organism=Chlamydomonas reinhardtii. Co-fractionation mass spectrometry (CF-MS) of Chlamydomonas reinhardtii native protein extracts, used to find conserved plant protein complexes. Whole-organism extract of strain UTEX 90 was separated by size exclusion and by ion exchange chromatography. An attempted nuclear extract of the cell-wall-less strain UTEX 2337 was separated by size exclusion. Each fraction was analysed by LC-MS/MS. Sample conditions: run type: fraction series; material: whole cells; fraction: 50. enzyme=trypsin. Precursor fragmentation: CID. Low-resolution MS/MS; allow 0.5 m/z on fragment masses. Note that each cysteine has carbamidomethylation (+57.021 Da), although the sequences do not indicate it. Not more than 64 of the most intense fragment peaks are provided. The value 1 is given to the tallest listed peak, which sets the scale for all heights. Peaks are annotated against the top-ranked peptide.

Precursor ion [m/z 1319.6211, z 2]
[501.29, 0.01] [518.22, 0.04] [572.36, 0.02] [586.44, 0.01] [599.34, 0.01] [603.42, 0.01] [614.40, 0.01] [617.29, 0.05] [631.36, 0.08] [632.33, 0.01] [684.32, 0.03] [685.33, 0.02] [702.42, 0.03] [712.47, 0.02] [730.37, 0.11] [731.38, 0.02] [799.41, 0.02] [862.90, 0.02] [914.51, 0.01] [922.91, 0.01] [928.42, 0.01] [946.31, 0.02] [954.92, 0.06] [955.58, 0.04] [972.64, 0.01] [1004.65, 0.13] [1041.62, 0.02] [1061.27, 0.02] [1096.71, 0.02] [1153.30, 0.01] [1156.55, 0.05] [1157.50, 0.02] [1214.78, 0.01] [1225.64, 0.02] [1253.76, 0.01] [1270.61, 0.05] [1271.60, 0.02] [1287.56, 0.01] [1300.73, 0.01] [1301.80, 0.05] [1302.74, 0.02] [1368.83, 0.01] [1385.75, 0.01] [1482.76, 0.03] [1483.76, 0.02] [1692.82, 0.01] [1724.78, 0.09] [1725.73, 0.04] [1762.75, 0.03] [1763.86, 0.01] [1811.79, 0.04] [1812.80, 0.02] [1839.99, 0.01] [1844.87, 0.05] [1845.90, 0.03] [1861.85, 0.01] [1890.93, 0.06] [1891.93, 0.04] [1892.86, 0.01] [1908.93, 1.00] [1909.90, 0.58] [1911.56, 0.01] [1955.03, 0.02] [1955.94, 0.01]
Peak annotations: 518.22 [b5] | 631.36 [b6] | 632.33 [b6 isotope] | 684.32 [y6] | 702.42 [a7] | 730.37 [b7] | 731.38 [b7 isotope] | 946.31 [y8] | 954.92 [y17++] | 1004.65 [y18++] | 1156.55 [y10] | 1157.50 [y10 isotope] | 1225.64 [a12] | 1270.61 [y11] | 1271.60 [y11 isotope] | 1482.76 [b14] | 1483.76 [b14 isotope] | 1724.78 [y15] | 1725.73 [y15 isotope] | 1811.79 [y16] | 1812.80 [y16 isotope] | 1890.93 [y17-H2O] | 1891.93 [y17-H2O isotope] | 1908.93 [y17] | 1909.90 [y17 isotope]
Likeliest peptide: GFELAIVPSPNQDNPLM[Oxidation]DGYTTDK
ID confidence: 99%
Modified residues: oxidation on M17
Monoisotopic mass: 2637.2268 Da
Precursor mass error: +0.3 ppm
Explained intensity: 79%
Backbone bonds with an ion: 9 of 23
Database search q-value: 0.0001
Source protein: superoxide dismutase (MSD3, A8J3M8)
Species: Chlamydomonas reinhardtii
Observed mass: 2637.228 Da